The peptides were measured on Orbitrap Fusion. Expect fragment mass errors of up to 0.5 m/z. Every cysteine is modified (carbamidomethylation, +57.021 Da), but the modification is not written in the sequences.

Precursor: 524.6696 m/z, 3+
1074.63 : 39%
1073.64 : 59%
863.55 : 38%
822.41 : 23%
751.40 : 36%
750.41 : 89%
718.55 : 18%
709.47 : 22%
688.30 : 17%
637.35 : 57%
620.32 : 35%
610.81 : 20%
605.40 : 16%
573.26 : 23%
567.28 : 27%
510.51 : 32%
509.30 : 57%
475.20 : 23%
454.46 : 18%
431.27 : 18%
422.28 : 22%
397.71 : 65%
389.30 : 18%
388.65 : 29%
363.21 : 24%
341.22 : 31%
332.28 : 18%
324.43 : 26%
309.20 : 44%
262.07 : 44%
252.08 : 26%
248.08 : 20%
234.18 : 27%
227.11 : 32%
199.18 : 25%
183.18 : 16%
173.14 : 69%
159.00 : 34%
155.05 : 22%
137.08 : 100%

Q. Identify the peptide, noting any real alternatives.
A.
#1 K[Label:13C(6)15N(2)]PEK[Label:13C(6)15N(2)]PLILQSLGPK[Label:13C(6)15N(2)] (confidence 99%)

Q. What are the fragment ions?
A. 155.05 -> y1, 252.08 -> y2, 309.20 -> y3, 422.28 -> y4, 509.30 -> y5, 637.35 -> y6, 750.41 -> y7, 863.55 -> y8, 1073.64 -> y10, 605.40 -> y11++, 718.55 -> y13++, 234.18 -> b2, 363.21 -> b3, 822.41 -> b7, 137.08 -> y1-H2O, 620.32 -> y6-NH3, 567.28 -> b10-NH3++ or b10-H2O++, 709.47 -> b6 or b13++, 751.40 -> y7 M+1, 1074.63 -> y10 M+1

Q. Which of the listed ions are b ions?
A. b2, b3 and b7.